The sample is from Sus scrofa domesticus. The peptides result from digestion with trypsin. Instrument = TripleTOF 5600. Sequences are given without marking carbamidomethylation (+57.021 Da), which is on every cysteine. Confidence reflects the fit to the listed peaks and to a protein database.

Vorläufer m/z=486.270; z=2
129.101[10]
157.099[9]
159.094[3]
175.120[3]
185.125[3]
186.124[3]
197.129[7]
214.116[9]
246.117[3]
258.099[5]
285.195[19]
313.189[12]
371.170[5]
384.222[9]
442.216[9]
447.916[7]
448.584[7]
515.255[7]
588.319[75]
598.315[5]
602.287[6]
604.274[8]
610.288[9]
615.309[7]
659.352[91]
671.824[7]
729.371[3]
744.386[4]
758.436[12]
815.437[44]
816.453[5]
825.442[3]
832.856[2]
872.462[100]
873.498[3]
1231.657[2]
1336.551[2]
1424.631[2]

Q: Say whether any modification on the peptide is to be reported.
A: None.

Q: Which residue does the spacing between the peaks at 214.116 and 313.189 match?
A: With a residue mass of 99.068, valine (V) matches the gap of 99.073.

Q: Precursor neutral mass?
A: Multiplying (m/z − 1.00728) by 2 gives a neutral mass of 970.525 Da.

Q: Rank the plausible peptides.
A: VGGVAPCLAK (0.99)

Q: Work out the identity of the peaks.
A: 129.10 a2, 157.10 b2, 186.12 a3, 214.12 b3, 313.19 b4, 384.22 b5, 588.32 y5, 659.35 y6, 758.44 y7, 815.44 y8, 825.44 b9, 872.46 y9

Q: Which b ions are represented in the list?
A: b2, b3, b4, b5 and b9.